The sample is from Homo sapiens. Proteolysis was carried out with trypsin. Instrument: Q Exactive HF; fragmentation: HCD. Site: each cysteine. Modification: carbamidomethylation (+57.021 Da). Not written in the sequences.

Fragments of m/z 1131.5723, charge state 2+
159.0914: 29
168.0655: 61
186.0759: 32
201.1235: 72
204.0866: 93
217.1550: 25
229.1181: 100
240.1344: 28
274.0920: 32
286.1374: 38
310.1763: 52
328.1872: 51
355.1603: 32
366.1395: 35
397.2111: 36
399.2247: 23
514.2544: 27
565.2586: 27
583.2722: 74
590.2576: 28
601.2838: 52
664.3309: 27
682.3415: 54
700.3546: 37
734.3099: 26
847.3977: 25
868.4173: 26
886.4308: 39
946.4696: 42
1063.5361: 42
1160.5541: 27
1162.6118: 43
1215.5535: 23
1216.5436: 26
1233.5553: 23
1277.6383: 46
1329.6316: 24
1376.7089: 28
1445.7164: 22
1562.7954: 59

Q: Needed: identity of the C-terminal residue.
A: Valine (V)

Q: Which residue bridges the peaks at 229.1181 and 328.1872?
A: The two peaks differ by 99.0691; this matches valine (V), residue mass 99.0684.

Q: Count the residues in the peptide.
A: It contains 21 residues.

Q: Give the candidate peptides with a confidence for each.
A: EVVADSVWVDVKDSCVGSLVV, high, 99%

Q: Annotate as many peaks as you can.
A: y2 (217.1550), y10 (1063.5361), y11 (1162.6118), y12 (1277.6383), y13 (1376.7089), y14 (1562.7954), b2 (229.1181), b3 (328.1872), b4 (399.2247), b5 (514.2544), b6 (601.2838), b7 (700.3546), b8 (886.4308), b3-H2O (310.1763), b6-H2O (583.2722), b7-H2O (682.3415), b8-H2O (868.4173), a2 (201.1235), imm(W) (159.0914)

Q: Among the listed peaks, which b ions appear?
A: b2, b3, b4, b5, b6, b7 and b8.

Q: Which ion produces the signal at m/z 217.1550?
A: Ion y2 is the peak at m/z 217.1550: the last 2 residues (VV), charge 1+.

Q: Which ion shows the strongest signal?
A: Peak m/z 229.1181 -> b2: the first 2 residues (EV), charge 1+.